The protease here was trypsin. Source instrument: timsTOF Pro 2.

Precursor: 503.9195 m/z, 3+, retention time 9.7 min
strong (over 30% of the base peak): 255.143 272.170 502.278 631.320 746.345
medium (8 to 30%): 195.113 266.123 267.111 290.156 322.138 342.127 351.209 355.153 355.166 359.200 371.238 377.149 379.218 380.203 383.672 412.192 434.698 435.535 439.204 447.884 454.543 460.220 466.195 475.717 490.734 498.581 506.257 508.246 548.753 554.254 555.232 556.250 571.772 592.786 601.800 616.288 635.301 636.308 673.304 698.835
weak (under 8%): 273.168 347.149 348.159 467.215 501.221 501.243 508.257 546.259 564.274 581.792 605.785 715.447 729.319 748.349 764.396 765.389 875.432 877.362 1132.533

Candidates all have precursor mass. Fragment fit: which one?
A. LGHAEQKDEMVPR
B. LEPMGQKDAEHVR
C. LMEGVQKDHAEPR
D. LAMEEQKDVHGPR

A = LGHAEQKDEMVPR. For the b and y ions, the match counts are 9 for A, 1 for B, 2 for C and 2 for D.

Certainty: confident, 99%
What each peak is: y2-17 = 255.143, int GHA = 266.123, y2 = 272.170, b3-18 = 290.156, y3 = 371.238, y4 = 502.278, b5 = 508.246, y10-18^2 = 592.786, y5 = 631.320, b6 = 636.308, y12^2 = 698.835, y6-17 = 729.319, y6 = 746.345, b7 = 764.396